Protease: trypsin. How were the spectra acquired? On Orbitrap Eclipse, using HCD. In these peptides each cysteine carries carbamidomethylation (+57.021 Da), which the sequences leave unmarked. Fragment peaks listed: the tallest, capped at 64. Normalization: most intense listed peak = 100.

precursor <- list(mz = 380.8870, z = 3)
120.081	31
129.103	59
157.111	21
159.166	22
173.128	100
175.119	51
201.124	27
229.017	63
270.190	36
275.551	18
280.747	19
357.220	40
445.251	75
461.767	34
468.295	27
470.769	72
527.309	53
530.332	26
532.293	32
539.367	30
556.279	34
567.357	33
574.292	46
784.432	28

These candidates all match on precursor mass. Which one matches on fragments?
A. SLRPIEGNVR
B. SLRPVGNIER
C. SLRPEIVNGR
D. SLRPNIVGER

Answer: A

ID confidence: 99%
Ion assignments: 173.13 is a2, 445.25 is y4, 470.77 is y8^2, 527.31 is y9^2, 175.12 is y1, 574.29 is y5, 357.22 is b3, 270.19 is int. LR, 461.77 is y8-H2O^2, 556.28 is y5-H2O, 567.36 is b5, 539.37 is a5, 784.43 is y7, 201.12 is b2